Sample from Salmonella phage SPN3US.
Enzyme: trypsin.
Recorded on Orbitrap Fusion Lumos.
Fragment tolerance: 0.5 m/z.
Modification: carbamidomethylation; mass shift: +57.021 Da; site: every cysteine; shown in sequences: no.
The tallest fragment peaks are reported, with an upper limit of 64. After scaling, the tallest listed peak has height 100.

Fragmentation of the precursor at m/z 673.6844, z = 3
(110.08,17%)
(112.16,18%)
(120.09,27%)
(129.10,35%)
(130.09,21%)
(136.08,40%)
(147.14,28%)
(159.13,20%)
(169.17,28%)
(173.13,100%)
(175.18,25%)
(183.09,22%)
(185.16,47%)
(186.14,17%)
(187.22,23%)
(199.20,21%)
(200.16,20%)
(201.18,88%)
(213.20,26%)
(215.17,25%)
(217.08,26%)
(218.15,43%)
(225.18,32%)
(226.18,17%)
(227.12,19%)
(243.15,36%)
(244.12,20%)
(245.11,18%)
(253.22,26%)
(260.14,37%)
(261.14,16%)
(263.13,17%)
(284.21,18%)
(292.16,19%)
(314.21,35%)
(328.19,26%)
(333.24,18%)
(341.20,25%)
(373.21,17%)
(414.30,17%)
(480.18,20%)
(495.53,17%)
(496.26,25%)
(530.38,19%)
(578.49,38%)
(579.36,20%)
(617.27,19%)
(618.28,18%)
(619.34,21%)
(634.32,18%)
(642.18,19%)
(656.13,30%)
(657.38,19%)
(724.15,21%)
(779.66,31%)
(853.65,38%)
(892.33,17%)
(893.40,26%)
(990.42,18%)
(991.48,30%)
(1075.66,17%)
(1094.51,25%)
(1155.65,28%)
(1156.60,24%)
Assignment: SLIMQYQPTHAAVVFDAK
ID confidence: near certain
Other possibilities: none found
PTMs: none
Monoisotopic mass: 2018.0295 Da
Precursor mass error: +0.9 ppm
Share of listed intensity explained: 38%
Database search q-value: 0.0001
Labelled peaks:
a2 173.13
b2 201.18
y2 218.15
imm(Y) 136.08
y15++ 853.65
y11++ 578.49
y1-H2O 129.10
b3 314.21
y1 147.14
y11 1155.65
imm(F) 120.09
y11 isotope 1156.60
b2-H2O 183.09
y13++ 724.15
y4 480.18
y5 579.36
y3 333.24
imm(H) 110.08